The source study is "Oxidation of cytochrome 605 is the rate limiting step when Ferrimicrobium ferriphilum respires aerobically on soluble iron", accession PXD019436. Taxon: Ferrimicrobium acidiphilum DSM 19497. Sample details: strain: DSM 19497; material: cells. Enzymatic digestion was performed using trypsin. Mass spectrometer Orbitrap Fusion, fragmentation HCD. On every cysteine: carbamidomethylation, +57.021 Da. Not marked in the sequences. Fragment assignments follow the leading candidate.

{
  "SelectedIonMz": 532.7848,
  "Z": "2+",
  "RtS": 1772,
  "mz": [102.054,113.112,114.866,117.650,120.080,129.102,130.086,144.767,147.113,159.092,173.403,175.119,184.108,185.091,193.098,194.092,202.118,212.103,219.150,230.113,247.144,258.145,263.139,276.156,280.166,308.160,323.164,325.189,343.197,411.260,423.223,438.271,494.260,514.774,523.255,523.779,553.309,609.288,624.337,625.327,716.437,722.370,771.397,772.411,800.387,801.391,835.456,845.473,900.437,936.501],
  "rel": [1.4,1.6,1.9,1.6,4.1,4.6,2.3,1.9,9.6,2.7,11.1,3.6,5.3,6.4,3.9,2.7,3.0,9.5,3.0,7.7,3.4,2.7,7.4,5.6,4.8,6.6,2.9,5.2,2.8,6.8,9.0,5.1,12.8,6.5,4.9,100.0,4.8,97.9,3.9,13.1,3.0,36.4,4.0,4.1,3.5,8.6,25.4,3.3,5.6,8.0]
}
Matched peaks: 147.11 is y1 +K, 276.16 is y2 +E, 423.22 is y3 +F, 494.26 is y4 +A, 609.29 is y5 +N(+0.98), 722.37 is y6 +I, 835.46 is y7 +L, 936.50 is y8 +T, 230.11 is b2 +QT, 343.20 is b3 +L, 129.10 is y1-H2O, 130.09 is y1-NH3, 258.15 is y2-H2O, 212.10 is b2-H2O, 325.19 is b3-H2O, 438.27 is b4-H2O, 624.34 is b6-H2O, 771.40 is b7-H2O, 900.44 is b8-H2O, 202.12 is a2, 523.78 is p-H2O++, 102.05 is imm(E), 120.08 is imm(F)
Best candidate: QTLIN(+0.98)AFEK [very strong]
Chemical formula: C48H77N11O16
Theoretical neutral mass: 1063.5550 Da
Error: +0.1 ppm
Matched intensity: 74%
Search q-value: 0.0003
Protein: Putative ABC transporter-binding protein (FEAC_27220, A0A0D8FQH5)
Taxon: Ferrimicrobium acidiphilum
Precursor neutral mass: 1063.555 Da